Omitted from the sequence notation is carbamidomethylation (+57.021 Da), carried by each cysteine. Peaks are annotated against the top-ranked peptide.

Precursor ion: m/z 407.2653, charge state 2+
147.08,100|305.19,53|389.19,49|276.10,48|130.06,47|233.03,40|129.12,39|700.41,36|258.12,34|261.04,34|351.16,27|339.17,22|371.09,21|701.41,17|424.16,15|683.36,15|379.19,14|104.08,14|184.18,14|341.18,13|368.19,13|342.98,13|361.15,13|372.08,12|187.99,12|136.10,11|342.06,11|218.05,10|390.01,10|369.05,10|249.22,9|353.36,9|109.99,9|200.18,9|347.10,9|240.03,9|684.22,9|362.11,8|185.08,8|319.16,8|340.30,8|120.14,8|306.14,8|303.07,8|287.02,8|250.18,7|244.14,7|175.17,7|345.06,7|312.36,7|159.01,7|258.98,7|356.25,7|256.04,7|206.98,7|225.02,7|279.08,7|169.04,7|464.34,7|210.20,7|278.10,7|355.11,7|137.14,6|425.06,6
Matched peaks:
147.08 y1 +K
218.05 y2 +A
342.98 y6++
130.06 b1 +(fo)-T
258.12 b2 +K
355.11 b3 +P
129.12 y1-H2O
200.18 y2-H2O
240.03 b2-H2O
Top hit: (fo)-TKPKLAK - 25%; else KPAKKNK - 10%; else TKPK(fo)LAK - 10%; else TK(fo)PKLAK - 5%
Precursor neutral mass: 812.516 Da

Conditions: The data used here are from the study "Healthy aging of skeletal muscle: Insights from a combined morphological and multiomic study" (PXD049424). The sample originates from Homo sapiens. The sample: material: skeletal muscle biopsy; clinical group: healthy (no neuromuscular disorder); extract: whole tissue protein lysate, tryptic digest. The digest was prepared with trypsin. For these measurements the instrument was Orbitrap Fusion Lumos and fragmentation was done by HCD. Fragment tolerance: 0.5 m/z.